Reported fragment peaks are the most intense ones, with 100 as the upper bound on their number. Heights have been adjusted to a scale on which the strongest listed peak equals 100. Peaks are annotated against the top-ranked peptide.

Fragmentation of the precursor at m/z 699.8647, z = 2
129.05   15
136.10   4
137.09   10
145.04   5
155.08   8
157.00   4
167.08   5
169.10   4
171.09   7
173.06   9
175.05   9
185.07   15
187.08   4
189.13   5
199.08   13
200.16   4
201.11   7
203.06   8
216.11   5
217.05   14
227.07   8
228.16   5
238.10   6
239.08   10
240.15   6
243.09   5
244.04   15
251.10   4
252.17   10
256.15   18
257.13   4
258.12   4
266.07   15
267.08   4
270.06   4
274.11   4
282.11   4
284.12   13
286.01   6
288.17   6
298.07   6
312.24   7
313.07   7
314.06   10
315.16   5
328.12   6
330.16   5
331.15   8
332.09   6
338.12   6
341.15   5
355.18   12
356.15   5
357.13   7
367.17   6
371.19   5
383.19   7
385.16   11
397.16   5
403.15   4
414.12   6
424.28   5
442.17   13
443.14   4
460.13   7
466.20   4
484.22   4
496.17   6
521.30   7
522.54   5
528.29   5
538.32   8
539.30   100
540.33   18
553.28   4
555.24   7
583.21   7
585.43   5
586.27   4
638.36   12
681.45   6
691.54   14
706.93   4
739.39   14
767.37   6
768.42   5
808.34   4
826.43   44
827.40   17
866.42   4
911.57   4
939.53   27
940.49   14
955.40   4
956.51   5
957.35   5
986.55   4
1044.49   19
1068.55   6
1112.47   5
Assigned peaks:
129.05 → b2
137.09 → y1-H2O
155.08 → y1
216.11 → a3
238.10 → y2-H2O
239.08 → y2-NH3
244.04 → b3
256.15 → y2
314.06 → b4-NH3
331.15 → b4
355.18 → y3
424.28 → y4-H2O
442.17 → y4 or b5-H2O
460.13 → b5
521.30 → y5-H2O
539.30 → y5
540.33 → y5 isotope
555.24 → b6-H2O
638.36 → y6
739.39 → y7
826.43 → y8
827.40 → y8 isotope
939.53 → y9
940.49 → y9 isotope
1044.49 → b11
1068.55 → y10
Ranking:
  GADSELSTVPSVTK(+8) (99%)
Modifications: a heavy SILAC label on K14 | Molecular formula: C52[13C]6H99N13[15N]2O24 | Error: +1.4 ppm | Cleavages seen: 11 of 13 | Source protein: 28S rRNA (cytosine(4447)-C(5))-methyltransferase (NOP2, P46087) | Location: 656-669 | Protein's organism: Homo sapiens | Observed mass: 1397.715 Da | Order taken from the database: G1-A2, P10-S11

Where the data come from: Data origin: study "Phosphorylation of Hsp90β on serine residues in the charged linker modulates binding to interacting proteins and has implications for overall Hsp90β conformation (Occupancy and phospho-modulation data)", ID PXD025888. Sample: Homo sapiens. Instrument of acquisition: Orbitrap Fusion. Fragment tolerance: 0.5 m/z.